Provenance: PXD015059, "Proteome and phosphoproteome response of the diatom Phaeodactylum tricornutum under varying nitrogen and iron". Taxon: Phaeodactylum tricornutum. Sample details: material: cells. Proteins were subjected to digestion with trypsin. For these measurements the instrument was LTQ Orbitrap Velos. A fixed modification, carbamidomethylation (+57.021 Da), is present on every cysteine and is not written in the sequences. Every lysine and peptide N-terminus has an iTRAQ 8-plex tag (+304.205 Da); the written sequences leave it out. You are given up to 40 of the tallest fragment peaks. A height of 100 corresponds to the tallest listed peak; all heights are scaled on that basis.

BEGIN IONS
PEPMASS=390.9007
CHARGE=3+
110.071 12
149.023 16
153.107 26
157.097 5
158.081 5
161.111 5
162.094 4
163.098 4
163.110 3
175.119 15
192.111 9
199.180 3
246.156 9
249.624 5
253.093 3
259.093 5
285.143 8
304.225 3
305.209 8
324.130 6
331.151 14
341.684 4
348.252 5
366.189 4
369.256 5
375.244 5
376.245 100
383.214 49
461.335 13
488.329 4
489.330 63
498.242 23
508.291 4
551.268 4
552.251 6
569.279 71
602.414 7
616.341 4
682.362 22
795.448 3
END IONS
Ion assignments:
y1 +R	175.119
y2 +A	246.156
y3 +H	383.214
y3^2	192.111
y4 +D	498.242
y4^2	249.624
y5 +A	569.279
y5^2	285.143
y6 +I	682.362
y6^2	341.684
y7 +L	795.448
b1 +A	376.245
b2 +L	489.330
b3 +I	602.414
y3-17	366.189
y5-18	551.268
y5-17	552.251
a1	348.252
a2	461.335
int. DH	253.093
int. ADH	324.130
immonium H	110.071
Proposed peptide: ALIADHAR
Confidence: almost certain
Elemental formula: C44[13C]7H87N16[15N]O14 | Monoisotopic mass: 1169.6824 Da | Share of listed intensity explained: 78% | Backbone bonds with an ion: 7 of 7 | Taxon: Phaeodactylum tricornutum